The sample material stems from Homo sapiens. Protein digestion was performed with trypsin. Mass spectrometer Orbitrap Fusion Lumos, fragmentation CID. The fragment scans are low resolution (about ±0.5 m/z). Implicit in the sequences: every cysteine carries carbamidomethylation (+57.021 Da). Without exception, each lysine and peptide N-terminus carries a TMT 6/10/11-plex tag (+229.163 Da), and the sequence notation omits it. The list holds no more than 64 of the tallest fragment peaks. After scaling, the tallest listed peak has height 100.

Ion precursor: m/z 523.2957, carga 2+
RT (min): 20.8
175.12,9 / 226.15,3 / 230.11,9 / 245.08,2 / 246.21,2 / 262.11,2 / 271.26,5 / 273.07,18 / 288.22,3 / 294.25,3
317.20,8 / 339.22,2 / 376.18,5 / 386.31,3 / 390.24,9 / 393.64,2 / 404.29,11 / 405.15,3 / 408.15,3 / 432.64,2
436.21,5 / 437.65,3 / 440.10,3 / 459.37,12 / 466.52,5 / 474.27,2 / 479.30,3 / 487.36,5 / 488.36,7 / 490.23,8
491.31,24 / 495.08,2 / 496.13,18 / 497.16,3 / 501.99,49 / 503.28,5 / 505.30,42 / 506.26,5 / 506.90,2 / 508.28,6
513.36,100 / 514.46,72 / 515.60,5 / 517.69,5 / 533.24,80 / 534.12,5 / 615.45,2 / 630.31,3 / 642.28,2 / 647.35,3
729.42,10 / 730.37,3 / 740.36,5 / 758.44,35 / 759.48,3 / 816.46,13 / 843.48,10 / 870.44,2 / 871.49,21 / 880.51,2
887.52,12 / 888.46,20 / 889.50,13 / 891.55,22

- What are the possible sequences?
  SSEPQIR [99%]

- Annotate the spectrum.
  y1: 175.12
y2: 288.22
y4: 513.36
y5: 642.28
y6: 729.42
b1: 317.20
b2: 404.29
b3: 533.24
b4: 630.31
b5: 758.44
b6: 871.49
y2-NH3: 271.26
b2-H2O: 386.31
b5-H2O: 740.36
a2: 376.18
a3: 505.30
a6: 843.48
b2 iso1: 405.15
b3 iso1: 534.12
b5 iso1: 759.48